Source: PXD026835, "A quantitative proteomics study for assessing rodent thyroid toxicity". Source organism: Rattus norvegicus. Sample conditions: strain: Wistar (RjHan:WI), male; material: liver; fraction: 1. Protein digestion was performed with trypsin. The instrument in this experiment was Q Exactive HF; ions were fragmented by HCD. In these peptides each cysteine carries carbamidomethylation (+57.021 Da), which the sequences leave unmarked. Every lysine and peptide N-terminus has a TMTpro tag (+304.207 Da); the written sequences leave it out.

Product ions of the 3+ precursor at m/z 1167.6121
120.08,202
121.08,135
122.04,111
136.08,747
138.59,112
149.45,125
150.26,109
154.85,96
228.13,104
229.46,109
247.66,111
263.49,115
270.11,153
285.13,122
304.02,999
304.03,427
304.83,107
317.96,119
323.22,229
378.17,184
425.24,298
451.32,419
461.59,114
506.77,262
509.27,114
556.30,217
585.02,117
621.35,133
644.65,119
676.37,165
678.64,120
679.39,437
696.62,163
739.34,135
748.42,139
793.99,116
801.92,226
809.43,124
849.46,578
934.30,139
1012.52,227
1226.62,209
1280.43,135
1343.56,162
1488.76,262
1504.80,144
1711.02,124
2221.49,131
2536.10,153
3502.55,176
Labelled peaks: [(136.08, "imm. Y"), (849.46, "b5"), (679.39, "y5"), (1488.76, "y13"), (1012.52, "b6"), (1226.62, "b8"), (120.08, "imm. F"), (378.17, "DYV internal"), (270.11, "PGD internal"), (621.35, "b3")]
Top candidate: STQLDYVDLYIIHFPMALQPGDIFFPR
Est. probability: 90%
Monoisotopic mass: 3499.8175 Da
Precursor error: -0.9 ppm
Intensity explained: 30%
Protein: 3-alpha-hydroxysteroid dehydrogenase (Akr1c9, P23457)
Position in protein: 105-131
Precursor neutral mass: 3499.814 Da
Stretches of unproven order: S1-Q3, L4-D5, V7-D8, L9-F14, P15-D22, I23-R27